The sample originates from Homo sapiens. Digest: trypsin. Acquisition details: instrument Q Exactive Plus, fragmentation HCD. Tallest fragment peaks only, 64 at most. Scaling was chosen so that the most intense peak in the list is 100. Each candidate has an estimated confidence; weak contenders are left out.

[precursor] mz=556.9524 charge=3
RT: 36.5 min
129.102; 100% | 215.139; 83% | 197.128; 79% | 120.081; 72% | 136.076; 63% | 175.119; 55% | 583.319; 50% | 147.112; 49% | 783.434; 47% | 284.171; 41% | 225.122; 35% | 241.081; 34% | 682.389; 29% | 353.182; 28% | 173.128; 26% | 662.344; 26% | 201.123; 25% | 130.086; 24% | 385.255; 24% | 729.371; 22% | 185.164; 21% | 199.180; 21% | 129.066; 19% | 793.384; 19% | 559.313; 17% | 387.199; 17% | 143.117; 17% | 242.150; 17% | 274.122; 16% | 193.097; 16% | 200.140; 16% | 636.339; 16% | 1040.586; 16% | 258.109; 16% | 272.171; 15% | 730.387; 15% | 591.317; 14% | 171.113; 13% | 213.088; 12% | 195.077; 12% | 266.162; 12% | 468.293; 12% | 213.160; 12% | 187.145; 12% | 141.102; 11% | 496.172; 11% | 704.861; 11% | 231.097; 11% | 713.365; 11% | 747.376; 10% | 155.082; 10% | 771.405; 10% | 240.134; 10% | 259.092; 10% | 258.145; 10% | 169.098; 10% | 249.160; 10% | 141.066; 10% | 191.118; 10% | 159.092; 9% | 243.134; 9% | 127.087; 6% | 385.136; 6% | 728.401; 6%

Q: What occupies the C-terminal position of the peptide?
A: It is lysine (K).

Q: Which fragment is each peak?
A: 147.112 -> y1 +K | 284.171 -> y2 +H | 468.293 -> y4 +AL | 583.319 -> y5 +D | 682.389 -> y6 +V | 783.434 -> y7 +T | 243.134 -> b2 +EL | 129.102 -> y1-H2O | 130.086 -> y1-NH3 | 266.162 -> y2-H2O | 704.861 -> y13-H2O(2+) | 225.122 -> b2-H2O | 353.182 -> b3-H2O | 215.139 -> a2 | 240.134 -> int. SGL-H2O | 258.145 -> int. SGL

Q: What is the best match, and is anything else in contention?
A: ELQEESGLTVDALHK - 99%

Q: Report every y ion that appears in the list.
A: y1, y2, y4, y5, y6 and y7.